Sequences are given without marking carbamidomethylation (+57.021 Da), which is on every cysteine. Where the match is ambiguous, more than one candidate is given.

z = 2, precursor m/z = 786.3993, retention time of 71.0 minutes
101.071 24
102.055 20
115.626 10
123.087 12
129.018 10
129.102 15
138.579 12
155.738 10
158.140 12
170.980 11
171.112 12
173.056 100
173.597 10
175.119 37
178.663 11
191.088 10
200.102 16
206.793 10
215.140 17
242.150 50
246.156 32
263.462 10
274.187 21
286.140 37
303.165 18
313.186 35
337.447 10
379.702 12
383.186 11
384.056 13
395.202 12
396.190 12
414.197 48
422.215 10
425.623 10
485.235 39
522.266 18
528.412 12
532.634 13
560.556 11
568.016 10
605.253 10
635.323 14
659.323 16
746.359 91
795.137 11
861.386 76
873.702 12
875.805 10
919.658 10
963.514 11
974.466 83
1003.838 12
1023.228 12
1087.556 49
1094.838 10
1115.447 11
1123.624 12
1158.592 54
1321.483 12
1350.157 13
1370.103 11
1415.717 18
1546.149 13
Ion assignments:
ion	m/z
y1	175.119
y2	246.156
y4	522.266
y5	659.323
y6	746.359
y7	861.386
y8	974.466
y9	1087.556
y10	1158.592
b1	173.056
b2	286.140
b3	414.197
b4	485.235
b3-18	396.190
internal QA	200.102
internal LQ	242.150
internal LQA	313.186
imm(Q)	101.071
imm(E)	102.055
Sequences that fit:
1. (carb)-ELQALIDSHFEAR | very strong, 99%
Chemical formula: C68H106N20O23; Precursor error: +6.4 ppm; Share of listed intensity explained: 61%; Species: Homo sapiens; Precursor neutral mass: 1570.784 Da; Order not shown by the fragments: F10-E11

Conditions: Origin (species): Homo sapiens. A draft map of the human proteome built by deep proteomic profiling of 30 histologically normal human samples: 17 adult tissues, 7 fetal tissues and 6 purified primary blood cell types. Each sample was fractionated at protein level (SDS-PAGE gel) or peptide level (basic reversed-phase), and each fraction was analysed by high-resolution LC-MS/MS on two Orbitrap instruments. Sample conditions: clinical group: histologically normal; time: adult; material: esophagus; extract: basic reversed-phase peptide fractionation; method: basic reversed-phase fractionation, LTQ Orbitrap Velos; fraction: 22. Fragmentation was done with HCD.